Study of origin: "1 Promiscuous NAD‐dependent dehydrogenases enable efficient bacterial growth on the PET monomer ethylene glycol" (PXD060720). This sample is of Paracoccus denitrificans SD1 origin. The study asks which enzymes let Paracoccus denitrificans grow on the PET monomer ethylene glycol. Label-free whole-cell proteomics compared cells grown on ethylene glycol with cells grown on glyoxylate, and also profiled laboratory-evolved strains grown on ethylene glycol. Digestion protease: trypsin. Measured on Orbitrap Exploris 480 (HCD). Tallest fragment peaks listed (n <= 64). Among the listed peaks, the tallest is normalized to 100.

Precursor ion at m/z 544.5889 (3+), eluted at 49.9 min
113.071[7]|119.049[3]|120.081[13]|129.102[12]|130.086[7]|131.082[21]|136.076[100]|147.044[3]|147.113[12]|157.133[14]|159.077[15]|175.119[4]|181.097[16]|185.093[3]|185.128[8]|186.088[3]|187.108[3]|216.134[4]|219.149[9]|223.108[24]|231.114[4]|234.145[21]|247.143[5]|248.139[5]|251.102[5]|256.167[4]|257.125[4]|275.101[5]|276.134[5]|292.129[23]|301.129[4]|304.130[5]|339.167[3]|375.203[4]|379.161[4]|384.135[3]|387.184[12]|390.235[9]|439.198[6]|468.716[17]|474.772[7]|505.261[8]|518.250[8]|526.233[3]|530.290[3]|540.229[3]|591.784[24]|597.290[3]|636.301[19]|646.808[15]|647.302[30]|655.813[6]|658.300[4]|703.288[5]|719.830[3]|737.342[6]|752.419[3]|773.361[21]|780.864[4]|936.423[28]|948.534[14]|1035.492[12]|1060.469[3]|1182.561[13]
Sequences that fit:
1. ASYQFVYHMDGVSK	0.99
Elemental formula: C74H106N18O22S | Calculated monoisotopic mass: 1630.7450 Da | Precursor error: -0.1 ppm | Bond coverage: 12 of 13 | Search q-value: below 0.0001 | Species: Paracoccus denitrificans | Order not shown by the fragments: G11-V12
Assignments: 120.08 [imm F], 129.10 [y1-H2O], 130.09 [y1-NH3], 131.08 [a2], 136.08 [imm Y], 147.11 [y1], 159.08 [b2], 187.11 [y4-NH3 2+], 216.13 [y2-H2O], 219.15 [int(FV-CO)], 223.11 [int(SY-CO)], 234.15 [y2], 247.14 [int(FV)], 248.14 [int(QF-CO)], 251.10 [int(SY)], 276.13 [int(QF)], 292.13 [int(YQ)], 301.13 [int(YH)], 304.13 [b3-H2O], 375.20 [int(QFV)], 379.16 [int(SYQ)], 384.14 [int(HMD)], 387.18 [y7 2+], 390.24 [y4], 439.20 [int(YQF)], 468.72 [y8 2+], 505.26 [y5], 518.25 [y9 2+], 526.23 [int(SYQF)], 591.78 [y10 2+], 636.30 [y6], 646.81 [y11-H2O 2+], 647.30 [y11-NH3 2+], 655.81 [y11 2+], 737.34 [y12 2+], 773.36 [y7], 780.86 [y13 2+], 936.42 [y8], 1035.49 [y9], 1182.56 [y10]